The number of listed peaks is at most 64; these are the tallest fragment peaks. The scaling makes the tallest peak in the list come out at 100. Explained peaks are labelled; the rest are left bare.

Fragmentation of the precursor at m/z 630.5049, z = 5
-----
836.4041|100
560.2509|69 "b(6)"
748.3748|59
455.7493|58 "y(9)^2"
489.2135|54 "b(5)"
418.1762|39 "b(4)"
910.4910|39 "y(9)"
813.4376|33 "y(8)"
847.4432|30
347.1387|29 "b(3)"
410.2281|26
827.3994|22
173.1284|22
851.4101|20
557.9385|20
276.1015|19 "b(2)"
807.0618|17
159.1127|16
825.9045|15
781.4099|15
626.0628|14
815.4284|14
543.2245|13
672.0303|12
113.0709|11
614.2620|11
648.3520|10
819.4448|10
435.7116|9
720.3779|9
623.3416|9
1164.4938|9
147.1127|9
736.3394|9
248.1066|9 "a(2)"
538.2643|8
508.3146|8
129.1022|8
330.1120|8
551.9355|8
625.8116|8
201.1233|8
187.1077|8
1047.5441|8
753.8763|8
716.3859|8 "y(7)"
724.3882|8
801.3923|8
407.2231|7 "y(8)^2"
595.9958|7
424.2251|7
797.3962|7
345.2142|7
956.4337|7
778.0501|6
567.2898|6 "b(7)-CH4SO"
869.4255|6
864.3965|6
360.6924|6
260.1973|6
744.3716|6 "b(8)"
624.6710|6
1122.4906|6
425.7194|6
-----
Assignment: (cam)-M(ox)AAAAAALSGAGTPPAGGGAGGGGAGGGGSPPGGWAVAR
Conf.: 40%
Neutral mass: 3147.488 Da

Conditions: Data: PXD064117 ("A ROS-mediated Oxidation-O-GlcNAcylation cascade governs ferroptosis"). Sample organism: Homo sapiens. The sample: material: immunoprecipitated FOXK2 protein; extract: FOXK2 immunoprecipitation, S-Trap digest. The protease here was trypsin. For these measurements the instrument was Orbitrap Fusion Lumos and fragmentation was done by HCD.